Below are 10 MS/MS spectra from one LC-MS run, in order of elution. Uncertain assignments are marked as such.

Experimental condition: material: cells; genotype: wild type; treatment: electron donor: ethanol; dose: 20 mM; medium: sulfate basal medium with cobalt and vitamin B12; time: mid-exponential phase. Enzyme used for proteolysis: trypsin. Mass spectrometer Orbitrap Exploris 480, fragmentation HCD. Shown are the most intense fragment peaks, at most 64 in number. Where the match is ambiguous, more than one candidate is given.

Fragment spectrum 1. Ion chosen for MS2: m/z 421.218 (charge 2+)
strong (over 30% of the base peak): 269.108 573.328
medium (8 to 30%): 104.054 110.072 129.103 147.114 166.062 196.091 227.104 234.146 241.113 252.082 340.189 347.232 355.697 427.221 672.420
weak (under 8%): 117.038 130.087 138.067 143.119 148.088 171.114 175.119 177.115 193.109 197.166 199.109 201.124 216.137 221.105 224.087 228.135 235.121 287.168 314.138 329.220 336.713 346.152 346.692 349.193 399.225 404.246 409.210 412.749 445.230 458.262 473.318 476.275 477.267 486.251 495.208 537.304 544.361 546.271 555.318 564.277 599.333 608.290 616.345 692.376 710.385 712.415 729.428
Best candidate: MHPELSK
Assignment confidence: 0.99
Matched intensity: 73%
Backbone bonds with an ion: 6 of 6
Peak identities:
147.114 y(1)
234.146 y(2)
347.232 y(3)
476.275 y(4)
573.328 y(5)
287.168 y(5)^2
710.385 y(6)
355.697 y(6)^2
269.108 b(2)
495.208 b(4)
608.290 b(5)
129.103 y(1)-H2O
130.087 y(1)-NH3
216.137 y(2)-H2O
329.220 y(3)-H2O
458.262 y(4)-H2O
555.318 y(5)-H2O
692.376 y(6)-H2O
346.692 y(6)-H2O^2
241.113 a(2)
199.109 int(PE-CO)
201.124 int(LS)
227.104 int(PE)
235.121 int(HP)
340.189 int(PEL)
427.221 int(PELS)
104.054 M immonium
110.072 H immonium

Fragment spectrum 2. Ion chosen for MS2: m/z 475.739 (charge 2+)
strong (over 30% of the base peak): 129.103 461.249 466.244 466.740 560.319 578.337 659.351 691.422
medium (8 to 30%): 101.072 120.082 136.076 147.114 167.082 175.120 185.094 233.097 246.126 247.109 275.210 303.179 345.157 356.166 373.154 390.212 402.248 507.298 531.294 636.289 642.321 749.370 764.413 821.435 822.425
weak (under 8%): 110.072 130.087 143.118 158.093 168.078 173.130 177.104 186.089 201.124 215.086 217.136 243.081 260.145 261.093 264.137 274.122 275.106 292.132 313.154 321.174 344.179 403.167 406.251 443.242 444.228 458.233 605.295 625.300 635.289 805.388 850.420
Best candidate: QYQENLR
Assignment confidence: 0.99
Matched intensity: 33%
Backbone bonds with an ion: 5 of 6
Peak identities:
175.120 y(1)
402.248 y(3)
531.294 y(4)
659.351 y(5)
822.425 y(6)
292.132 b(2)
158.093 y(1)-NH3
642.321 y(5)-NH3
321.174 y(5)-H2O^2
805.388 y(6)-NH3
274.122 b(2)-H2O
275.106 b(2)-NH3
403.167 b(3)-NH3
101.072 a(1)
264.137 a(2)
466.740 precursor-H2O^2
136.076 Y immonium
Apparently also in the isolation window: EMLATMKK, 2+, precursor 476.26. Ions: y(1) 147.114, b(2) 261.093, y(2) 275.210, y(3) 406.251, y(4) 507.298, y(5) 578.337, y(6) 691.422

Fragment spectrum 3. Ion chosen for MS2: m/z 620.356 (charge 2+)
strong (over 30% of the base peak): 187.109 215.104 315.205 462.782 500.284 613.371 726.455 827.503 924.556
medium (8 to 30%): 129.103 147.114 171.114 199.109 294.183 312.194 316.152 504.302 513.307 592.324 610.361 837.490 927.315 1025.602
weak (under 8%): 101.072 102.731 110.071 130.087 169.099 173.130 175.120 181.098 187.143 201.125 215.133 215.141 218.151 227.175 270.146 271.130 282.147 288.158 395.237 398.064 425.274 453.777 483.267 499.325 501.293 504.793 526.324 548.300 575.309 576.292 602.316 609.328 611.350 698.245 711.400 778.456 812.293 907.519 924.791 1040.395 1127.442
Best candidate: DVTPTIIGQPAK
Assignment confidence: 0.99
Matched intensity: 83%
Backbone bonds with an ion: 9 of 11
Peak identities:
147.114 y(1)
218.151 y(2)
315.205 y(3)
500.284 y(5)
613.371 y(6)
726.455 y(7)
827.503 y(8)
924.556 y(9)
462.782 y(9)^2
1025.602 y(10)
513.307 y(10)^2
215.104 b(2)
316.152 b(3)
129.103 y(1)-H2O
130.087 y(1)-NH3
201.125 y(2)-NH3
453.777 y(9)-H2O^2
504.302 y(10)-H2O^2
504.793 y(10)-NH3^2
609.328 b(6)-H2O
187.109 a(2)
288.158 a(3)
611.350 precursor-H2O^2
169.099 int(PA)
171.114 int(IG)
181.098 int(TP-H2O)
187.143 int(TI-CO)
199.109 int(TP)
215.141 int(TI)
227.175 int(II)
294.183 int(PTI-H2O)
312.194 int(PTI)
610.361 int(PTIIGQ)
101.072 Q immonium

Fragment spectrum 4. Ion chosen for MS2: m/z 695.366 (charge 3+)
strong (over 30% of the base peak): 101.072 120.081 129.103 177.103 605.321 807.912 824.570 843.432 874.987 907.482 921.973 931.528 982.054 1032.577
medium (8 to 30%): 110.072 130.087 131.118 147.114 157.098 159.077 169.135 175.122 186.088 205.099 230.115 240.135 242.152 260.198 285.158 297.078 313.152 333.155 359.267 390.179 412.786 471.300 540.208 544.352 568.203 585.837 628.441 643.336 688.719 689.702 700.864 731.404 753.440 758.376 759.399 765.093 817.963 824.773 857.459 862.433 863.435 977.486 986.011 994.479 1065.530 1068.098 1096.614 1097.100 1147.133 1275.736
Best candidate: IQDEEGHPLYSTAVGQVLK
Assignment confidence: 0.90
Matched intensity: 23%
Backbone bonds with an ion: 7 of 18
Peak identities:
147.114 y(1)
260.198 y(2)
359.267 y(3)
544.352 y(5)
1275.736 y(12)
921.973 y(17)^2
986.011 y(18)^2
242.152 b(2)
129.103 y(1)-H2O
130.087 y(1)-NH3
977.486 y(18)-NH3^2
101.072 Q immonium
110.072 H immonium
Apparently also in the isolation window: GFQGVTGATTINETHDAEKPVGLVVIK, 4+, precursor 696.13. Ions: b(2) 205.099, b(3) 333.155, b(4) 390.179, y(6) 628.441, y(8) 824.570

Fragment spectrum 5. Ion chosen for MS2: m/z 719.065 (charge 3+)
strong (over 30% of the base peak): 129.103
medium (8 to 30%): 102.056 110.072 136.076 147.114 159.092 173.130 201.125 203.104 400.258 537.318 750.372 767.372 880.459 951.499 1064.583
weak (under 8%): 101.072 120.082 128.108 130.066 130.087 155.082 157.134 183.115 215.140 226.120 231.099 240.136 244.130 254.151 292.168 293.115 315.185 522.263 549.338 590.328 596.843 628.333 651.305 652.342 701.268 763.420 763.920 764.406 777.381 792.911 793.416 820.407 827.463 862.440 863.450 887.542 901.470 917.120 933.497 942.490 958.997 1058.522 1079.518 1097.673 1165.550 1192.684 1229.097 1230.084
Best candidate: AAEVKEPGFEPLDAVKDVIK
Assignment confidence: 0.60
Other candidates: something else 0.40
Peak identities:
147.114 y(1)
887.542 y(8)
1097.673 y(10)
549.338 y(10)^2
628.333 b(6)
1058.522 b(10)
129.103 y(1)-H2O
130.087 y(1)-NH3
764.406 b(8)-H2O
244.130 a(3)
102.056 E immonium
120.082 F immonium

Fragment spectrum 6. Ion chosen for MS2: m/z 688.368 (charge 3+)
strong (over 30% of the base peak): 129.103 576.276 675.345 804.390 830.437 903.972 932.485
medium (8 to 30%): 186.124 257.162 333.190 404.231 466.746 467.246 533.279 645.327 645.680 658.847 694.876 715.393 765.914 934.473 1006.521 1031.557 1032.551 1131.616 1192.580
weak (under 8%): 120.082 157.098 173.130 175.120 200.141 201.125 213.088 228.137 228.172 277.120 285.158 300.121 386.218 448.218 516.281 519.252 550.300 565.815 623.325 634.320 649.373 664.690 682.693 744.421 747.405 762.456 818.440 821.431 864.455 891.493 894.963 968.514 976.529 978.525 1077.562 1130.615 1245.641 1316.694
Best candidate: AGKFETLADVVKEVGADSAR
Assignment confidence: 0.99
Matched intensity: 85%
Backbone bonds with an ion: 18 of 19
Peak identities:
175.120 y(1)
333.190 y(3)
448.218 y(4)
519.252 y(5)
576.276 y(6)
675.345 y(7)
804.390 y(8)
932.485 y(9)
466.746 y(9)^2
1031.557 y(10)
516.281 y(10)^2
1130.615 y(11)
565.815 y(11)^2
1245.641 y(12)
623.325 y(12)^2
1316.694 y(13)
658.847 y(13)^2
715.393 y(14)^2
765.914 y(15)^2
830.437 y(16)^2
903.972 y(17)^2
645.680 y(18)^3
664.690 y(19)^3
257.162 b(3)
404.231 b(4)
533.279 b(5)
634.320 b(6)
747.405 b(7)
818.440 b(8)
467.246 b(9)^2
1032.551 b(10)
1131.616 b(11)
694.876 b(13)^2
744.421 b(14)^2
821.431 y(16)-H2O^2
894.963 y(17)-H2O^2
386.218 b(4)-H2O
682.693 precursor-NH3^3
129.103 int(VG-CO)
157.098 int(VG)
186.124 int(GK)
228.137 int(VGA)
228.172 int(VK)
277.120 int(FE)
120.082 F immonium
Apparently also in the isolation window: SPDADELVFLDR, 2+, precursor 688.84. Ions: b(3) 300.121, y(4) 550.300, y(5) 649.373, y(6) 762.456, y(7) 891.493, y(8) 1006.521, y(9) 1077.562

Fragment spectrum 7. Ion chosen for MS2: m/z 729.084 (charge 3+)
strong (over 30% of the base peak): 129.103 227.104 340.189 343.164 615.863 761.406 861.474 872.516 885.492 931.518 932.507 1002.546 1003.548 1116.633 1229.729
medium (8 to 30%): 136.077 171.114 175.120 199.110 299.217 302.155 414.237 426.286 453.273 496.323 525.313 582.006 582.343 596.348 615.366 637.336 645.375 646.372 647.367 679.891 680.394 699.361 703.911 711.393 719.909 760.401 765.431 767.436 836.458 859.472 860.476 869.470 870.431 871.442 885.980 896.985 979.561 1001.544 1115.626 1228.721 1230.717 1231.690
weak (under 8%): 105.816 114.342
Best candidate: AGVDVPIKVDLELAKYLEGR
Assignment confidence: 0.90
Matched intensity: 16%
Backbone bonds with an ion: 9 of 19
Peak identities:
175.120 y(1)
637.336 y(5)
765.431 y(6)
836.458 y(7)
596.348 y(10)^2
767.436 y(13)^2
872.516 y(15)^2
979.561 y(17)^2
343.164 b(4)
136.077 Y immonium

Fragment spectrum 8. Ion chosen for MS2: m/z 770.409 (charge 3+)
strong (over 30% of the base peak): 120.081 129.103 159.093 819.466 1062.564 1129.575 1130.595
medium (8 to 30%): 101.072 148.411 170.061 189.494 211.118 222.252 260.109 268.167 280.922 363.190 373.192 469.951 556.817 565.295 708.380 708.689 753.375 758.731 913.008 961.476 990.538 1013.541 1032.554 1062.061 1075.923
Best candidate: WPSDWPGLLKPALDIQETDK
Assignment confidence: 0.90
Matched intensity: 53%
Backbone bonds with an ion: 5 of 19
Peak identities:
363.190 y(3)
1129.575 y(10)
565.295 y(10)^2
819.466 y(15)^2
1013.541 y(18)^2
1062.061 y(19)^2
708.380 y(19)^3
129.103 y(1)-H2O
268.167 int(PGL)
101.072 Q immonium
159.093 W immonium
1062.564 y(19)^2+i

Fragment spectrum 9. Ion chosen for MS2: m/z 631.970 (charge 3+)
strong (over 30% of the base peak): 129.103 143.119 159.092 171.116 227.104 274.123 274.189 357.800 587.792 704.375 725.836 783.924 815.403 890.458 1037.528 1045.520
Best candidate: GLSWFEEMVTDSISHR
Assignment confidence: 0.90
Matched intensity: 43%
Backbone bonds with an ion: 4 of 15
Peak identities:
815.403 y(7)
1045.520 y(9)
725.836 y(12)^2
171.116 b(2)
143.119 a(2)
159.092 W immonium

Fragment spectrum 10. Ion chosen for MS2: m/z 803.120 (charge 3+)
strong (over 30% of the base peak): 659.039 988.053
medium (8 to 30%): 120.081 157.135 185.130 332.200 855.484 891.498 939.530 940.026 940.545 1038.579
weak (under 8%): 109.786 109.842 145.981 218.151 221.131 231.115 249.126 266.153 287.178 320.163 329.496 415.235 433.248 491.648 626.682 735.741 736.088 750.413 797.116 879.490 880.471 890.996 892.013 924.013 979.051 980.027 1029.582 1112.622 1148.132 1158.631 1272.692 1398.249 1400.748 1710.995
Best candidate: IAFTPPAPLVELEAVVREAGEAK
Assignment confidence: 0.99
Matched intensity: 68%
Backbone bonds with an ion: 11 of 22
Peak identities:
218.151 y(2)
1029.582 y(10)
1158.631 y(11)
1400.748 y(13)
750.413 y(14)^2
855.484 y(16)^2
890.996 y(17)^2
939.530 y(18)^2
988.053 y(19)^2
1038.579 y(20)^2
185.130 b(2)
332.200 b(3)
433.248 b(4)
979.051 y(19)-H2O^2
415.235 b(4)-H2O
157.135 a(2)
797.116 precursor-H2O^3
221.131 int(FT-CO)
231.115 int(FT-H2O)
249.126 int(FT)
266.153 int(PPA)
320.163 int(AFT)
120.081 F immonium
891.498 y(17)^2+i
940.026 y(18)^2+i